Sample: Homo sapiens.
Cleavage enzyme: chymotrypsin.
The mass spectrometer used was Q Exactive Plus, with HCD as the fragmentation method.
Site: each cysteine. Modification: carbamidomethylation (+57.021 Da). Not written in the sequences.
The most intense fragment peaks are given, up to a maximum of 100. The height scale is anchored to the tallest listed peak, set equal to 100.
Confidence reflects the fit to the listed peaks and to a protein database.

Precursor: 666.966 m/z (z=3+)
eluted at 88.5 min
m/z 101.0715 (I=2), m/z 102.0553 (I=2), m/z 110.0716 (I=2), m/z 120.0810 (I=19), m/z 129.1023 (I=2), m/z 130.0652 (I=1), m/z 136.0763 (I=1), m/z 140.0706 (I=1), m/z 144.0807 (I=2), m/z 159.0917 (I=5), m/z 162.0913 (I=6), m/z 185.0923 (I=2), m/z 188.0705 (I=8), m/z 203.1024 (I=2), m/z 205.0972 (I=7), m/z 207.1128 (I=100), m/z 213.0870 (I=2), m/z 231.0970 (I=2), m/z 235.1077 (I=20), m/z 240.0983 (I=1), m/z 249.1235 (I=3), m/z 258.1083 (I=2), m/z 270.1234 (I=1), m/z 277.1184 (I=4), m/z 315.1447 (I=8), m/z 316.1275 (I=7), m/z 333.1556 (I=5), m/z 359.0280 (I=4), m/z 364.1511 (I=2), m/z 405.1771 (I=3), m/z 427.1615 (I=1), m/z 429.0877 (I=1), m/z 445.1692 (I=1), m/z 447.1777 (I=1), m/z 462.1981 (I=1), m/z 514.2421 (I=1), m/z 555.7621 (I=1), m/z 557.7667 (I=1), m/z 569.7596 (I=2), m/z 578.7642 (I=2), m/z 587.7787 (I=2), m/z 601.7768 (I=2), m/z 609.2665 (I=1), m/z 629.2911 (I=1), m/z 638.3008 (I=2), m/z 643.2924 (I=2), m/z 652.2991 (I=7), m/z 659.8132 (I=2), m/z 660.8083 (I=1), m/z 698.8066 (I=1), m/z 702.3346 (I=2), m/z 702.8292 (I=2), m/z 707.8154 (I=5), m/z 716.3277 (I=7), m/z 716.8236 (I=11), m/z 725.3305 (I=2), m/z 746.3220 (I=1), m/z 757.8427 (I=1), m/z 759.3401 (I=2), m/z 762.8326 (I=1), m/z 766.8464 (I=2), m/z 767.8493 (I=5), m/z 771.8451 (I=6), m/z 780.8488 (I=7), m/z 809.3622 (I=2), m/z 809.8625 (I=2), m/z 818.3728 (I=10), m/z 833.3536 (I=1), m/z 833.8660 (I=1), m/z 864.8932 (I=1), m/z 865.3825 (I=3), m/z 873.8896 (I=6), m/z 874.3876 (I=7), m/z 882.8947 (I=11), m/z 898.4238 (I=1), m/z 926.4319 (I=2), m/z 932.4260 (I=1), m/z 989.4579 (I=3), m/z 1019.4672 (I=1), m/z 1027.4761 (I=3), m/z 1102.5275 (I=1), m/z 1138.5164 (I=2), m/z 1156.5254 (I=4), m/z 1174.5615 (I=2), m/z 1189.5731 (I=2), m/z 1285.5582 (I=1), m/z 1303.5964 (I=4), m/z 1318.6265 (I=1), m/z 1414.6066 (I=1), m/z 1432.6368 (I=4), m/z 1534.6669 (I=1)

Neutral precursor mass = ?
1997.876 Da, found by subtracting 1.00728 from the m/z and multiplying the difference by 3.

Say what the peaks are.
207.11 a2; 235.11 b2; 120.08 immonium F; 882.89 y14²⁺; 818.37 y13²⁺; 315.14 y2-H2O; 874.39 y14-NH3²⁺; 205.10 y1; 316.13 y2-NH3; 873.89 y14-H2O²⁺; 333.16 y2; 159.09 immonium W; 767.85 y12²⁺; 277.12 FE internal; 405.18 FEQ internal; 249.12 FE-CO internal; 989.46 y7; 809.86 y13-NH3²⁺; 213.09 ET-H2O internal; 364.15 b3; 185.09 TT-H2O internal; 659.81 y10²⁺; 759.34 y12-NH3²⁺; 1189.57 y9; 258.11 EQ internal; 101.07 immonium Q; 110.07 immonium H; 203.10 TT internal; 102.06 immonium E; 809.36 y13-H2O²⁺; 231.10 ET internal; 746.32 y5; 1318.63 y10; 833.87 b14²⁺; 445.17 y3-NH3; 609.27 y4; 240.10 EQ-H2O internal; 462.20 y3; 833.35 y6

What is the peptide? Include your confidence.
SFETTDESLRSHFEQW
P(correct): 99%

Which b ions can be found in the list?
b2, b3 and b14.